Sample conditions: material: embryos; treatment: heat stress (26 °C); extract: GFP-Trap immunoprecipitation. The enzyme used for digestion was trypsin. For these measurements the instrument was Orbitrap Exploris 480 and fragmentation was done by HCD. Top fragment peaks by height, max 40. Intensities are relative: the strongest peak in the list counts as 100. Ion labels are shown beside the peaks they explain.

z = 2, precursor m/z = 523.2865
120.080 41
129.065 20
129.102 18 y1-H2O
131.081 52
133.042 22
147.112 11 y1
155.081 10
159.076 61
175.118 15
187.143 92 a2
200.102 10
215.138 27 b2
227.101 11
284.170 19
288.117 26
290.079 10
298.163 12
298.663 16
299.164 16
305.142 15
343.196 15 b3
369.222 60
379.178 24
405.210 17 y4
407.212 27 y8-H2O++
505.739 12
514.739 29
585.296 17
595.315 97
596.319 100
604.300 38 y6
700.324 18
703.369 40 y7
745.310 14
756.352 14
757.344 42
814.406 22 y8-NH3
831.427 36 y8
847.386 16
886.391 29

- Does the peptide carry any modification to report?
  None to report.

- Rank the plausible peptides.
  TLQVAQSNGK
Assignment confidence: almost certain, 99%
Alternative assignments: none

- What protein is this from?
  Probable dynactin subunit 2 (dnc-2, Q09248), residues 135 to 144.

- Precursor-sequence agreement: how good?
  Taking 523.2855 as the calculated m/z, the error equals +2.0 ppm.